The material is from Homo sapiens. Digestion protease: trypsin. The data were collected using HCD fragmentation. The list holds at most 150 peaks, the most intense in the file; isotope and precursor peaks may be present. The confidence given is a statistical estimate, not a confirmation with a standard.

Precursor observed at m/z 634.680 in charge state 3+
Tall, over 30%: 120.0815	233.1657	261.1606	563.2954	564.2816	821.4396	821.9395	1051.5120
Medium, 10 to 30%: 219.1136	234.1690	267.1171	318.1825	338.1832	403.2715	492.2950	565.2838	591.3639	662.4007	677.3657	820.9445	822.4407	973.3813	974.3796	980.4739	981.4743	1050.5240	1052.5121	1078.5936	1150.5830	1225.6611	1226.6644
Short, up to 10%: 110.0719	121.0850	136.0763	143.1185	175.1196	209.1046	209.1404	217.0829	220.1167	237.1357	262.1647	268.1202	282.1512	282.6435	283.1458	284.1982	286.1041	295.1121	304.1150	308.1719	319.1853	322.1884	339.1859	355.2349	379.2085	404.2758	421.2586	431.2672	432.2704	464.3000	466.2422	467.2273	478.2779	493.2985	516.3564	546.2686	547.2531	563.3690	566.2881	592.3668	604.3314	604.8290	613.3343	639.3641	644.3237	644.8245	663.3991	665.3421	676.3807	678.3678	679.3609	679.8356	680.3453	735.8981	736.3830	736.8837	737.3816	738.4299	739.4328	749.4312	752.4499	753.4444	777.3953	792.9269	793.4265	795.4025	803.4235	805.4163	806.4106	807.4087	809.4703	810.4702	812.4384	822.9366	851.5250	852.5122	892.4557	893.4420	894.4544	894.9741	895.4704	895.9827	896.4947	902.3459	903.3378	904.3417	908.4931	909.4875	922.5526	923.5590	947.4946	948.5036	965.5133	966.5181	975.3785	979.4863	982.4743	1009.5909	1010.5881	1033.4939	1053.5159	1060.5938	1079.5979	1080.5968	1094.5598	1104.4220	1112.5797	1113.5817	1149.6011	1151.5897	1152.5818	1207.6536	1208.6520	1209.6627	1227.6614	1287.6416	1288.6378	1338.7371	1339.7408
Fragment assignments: 110.0719 is imm. H, 120.0815 is imm. F, 121.0850 is imm. F 13C, 136.0763 is imm. Y, 175.1196 is y1, 209.1046 is int. AH, 209.1404 is int. HV-CO, 217.0829 is int. SE, 233.1657 is a2, 234.1690 is a2 13C, 237.1357 is int. HV, 261.1606 is b2, 262.1647 is b2 13C, 282.6435 is y4^2+, 283.1458 is y4^2+ 13C, 284.1982 is int. GIL, 286.1041 is int. SSE-H2O, 304.1150 is int. SSE, 308.1719 is int. AHV, 318.1825 is b3, 319.1853 is b3 13C, 322.1884 is int. LAH, 338.1832 is y2, 339.1859 is y2 13C, 355.2349 is int. GILA, 379.2085 is int. AHVA, 403.2715 is a4, 404.2758 is a4 13C, 421.2586 is int. LAHV, 431.2672 is b4, 432.2704 is b4 13C, 467.2273 is y3, 546.2686 is y4-H2O, 547.2531 is y4-NH3, 564.2816 is y4, 565.2838 is y4 13C, 566.2881 is y4 13C2, 604.3314 is b12-H2O^2+, 604.8290 is b12-H2O^2+ 13C, 613.3343 is b12^2+, 644.3237 is y11^2+, 644.8245 is y11^2+ 13C, 677.3657 is y5, 678.3678 is y5 13C, 679.8356 is y12^2+, 736.3830 is y13^2+, 736.8837 is y13^2+ 13C, 737.3816 is y13^2+ 13C2, 752.4499 is b7, 792.9269 is y14^2+, 793.4265 is y14^2+ 13C, 806.4106 is y6, 807.4087 is y6 13C, 812.4384 is y15-H2O^2+, 821.4396 is y15^2+, 821.9395 is y15^2+ 13C, 822.4407 is y15^2+ 13C2, 822.9366 is y15^2+ 13C3, 851.5250 is b8, 893.4420 is y7, 894.9741 is y16^2+, 895.4704 is y16^2+ 13C, 922.5526 is b9, 923.5590 is b9 13C, 980.4739 is y8, 981.4743 is y8 13C, 982.4743 is y8 13C2, 1009.5909 is b10, 1010.5881 is b10 13C, 1033.4939 is y9-H2O, 1051.5120 is y9, 1052.5121 is y9 13C, 1053.5159 is y9 13C2, 1150.5830 is y10, 1151.5897 is y10 13C, 1207.6536 is b12-H2O, 1208.6520 is b12-H2O 13C, 1209.6627 is b12-H2O 13C2, 1225.6611 is b12, 1226.6644 is b12 13C, 1227.6614 is b12 13C2, 1287.6416 is y11, 1288.6378 is y11 13C, 1338.7371 is b13, 1339.7408 is b13 13C
Proposed sequence: LFGILAHVASSELPQ(deam)YR [confident, 99%]
Molecular formula: C88H136N22O25
Monoisotopic mass: 1901.0047 Da
Cleavages seen: 16 of 16
Source protein: Leucine-rich repeat-containing protein 49 (LRRC49, Q8IUZ0)
Protein positions: 543-559
Observed mass: 1901.018 Da
Residues the ladder does not order: none